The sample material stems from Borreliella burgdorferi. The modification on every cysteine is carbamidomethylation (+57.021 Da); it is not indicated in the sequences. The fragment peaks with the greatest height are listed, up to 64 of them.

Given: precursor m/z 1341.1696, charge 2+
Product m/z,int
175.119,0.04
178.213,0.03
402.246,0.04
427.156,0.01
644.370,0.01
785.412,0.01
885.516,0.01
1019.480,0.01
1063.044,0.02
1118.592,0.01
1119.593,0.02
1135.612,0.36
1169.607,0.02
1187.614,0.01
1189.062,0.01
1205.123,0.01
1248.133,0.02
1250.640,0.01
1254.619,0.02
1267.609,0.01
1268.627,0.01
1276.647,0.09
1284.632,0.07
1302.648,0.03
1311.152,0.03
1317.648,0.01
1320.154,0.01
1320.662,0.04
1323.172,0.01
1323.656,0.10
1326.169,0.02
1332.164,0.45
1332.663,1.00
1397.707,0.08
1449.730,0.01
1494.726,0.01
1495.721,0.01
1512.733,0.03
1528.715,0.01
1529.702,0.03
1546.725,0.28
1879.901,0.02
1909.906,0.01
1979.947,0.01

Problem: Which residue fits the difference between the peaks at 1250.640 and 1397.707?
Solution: Measured gap 147.067 versus residue mass 147.068: a match to phenylalanine (F).

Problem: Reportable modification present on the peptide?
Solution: Yes. Present: deamidation on N14.

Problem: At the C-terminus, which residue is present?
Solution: The residue is arginine (R).

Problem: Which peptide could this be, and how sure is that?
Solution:
#1 EGSGNIKVNNRDFN[Deamidated]SYIQLENLR	0.99

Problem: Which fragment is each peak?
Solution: 1332.663 -> precursor-NH3 2+, 1332.164 -> precursor-H2O 2+, 1135.612 -> y9, 1546.725 -> b14, 1276.647 -> y22 2+, 1397.707 -> y11, 1284.632 -> b12, 402.246 -> y3, 175.119 -> y1, 1512.733 -> y12, 1529.702 -> b14-NH3, 1169.607 -> b11, 1879.901 -> y15-NH3, 1248.133 -> y21 2+, 1119.593 -> y9-NH3 iso1, 1019.480 -> b18 2+, 1528.715 -> b14-H2O, 1189.062 -> b21-NH3 2+, 785.412 -> b8, 644.370 -> y5, 1268.627 -> b12-NH3 iso1, 1250.640 -> y10, 1118.592 -> y9-NH3, 1267.609 -> b12-NH3, 1495.721 -> y12-H2O iso1, 427.156 -> b5-H2O, 1909.906 -> b17, 885.516 -> y7, 1494.726 -> y12-H2O

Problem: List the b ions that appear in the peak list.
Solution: b8, b11, b12, b14, b17 and b18.